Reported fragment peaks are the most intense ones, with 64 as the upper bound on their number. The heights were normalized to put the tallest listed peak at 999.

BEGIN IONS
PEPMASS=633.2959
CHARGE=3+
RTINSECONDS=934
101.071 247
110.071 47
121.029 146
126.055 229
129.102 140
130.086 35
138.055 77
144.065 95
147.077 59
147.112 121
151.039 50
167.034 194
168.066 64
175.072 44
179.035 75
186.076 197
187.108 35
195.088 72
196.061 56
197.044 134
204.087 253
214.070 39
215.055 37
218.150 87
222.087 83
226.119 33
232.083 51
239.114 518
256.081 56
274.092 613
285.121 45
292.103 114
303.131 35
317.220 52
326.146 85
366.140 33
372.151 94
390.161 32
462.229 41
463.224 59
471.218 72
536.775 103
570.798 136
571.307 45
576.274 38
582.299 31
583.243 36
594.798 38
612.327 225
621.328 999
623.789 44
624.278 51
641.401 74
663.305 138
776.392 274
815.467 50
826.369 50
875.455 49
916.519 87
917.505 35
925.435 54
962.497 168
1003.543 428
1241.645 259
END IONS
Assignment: THSTSSPQVVAK, carrying O-linked sugar of composition HexNAc1Hex1NeuAc1 (+656.228 Da) at an undetermined site, probability 90%
Marked peaks: {"immonium Q": 101.071, "immonium H": 110.071, "y1-H2O": 129.102, "y1-NH3": 130.086, "HexNAc fragment": 138.055, "HexNAc fragment": 144.065, "int SS-CO": 147.077, "y1": 147.112, "HexNAc-2H2O": 168.066, "int SS": 175.072, "HexNAc-H2O": 186.076, "HexNAc": 204.087, "y2": 218.150, "int PQ": 226.119, "b2": 239.114, "NeuAc-H2O": 274.092, "NeuAc": 292.103, "y3": 317.220, "b3": 326.146, "HexHexNAc": 366.140, "b9(2+)": 463.224, "y11(2+)": 570.798, "b6-H2O": 583.243, "Y0(2+)": 621.328, "y6": 641.401, "y8": 815.467, "b8": 826.369, "y9": 916.519, "b9": 925.435, "y10": 1003.543, "Y0": 1241.645}

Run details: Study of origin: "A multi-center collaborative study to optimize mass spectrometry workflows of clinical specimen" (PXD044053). This one is from Homo sapiens. Protease: trypsin. The fragments were produced by HCD.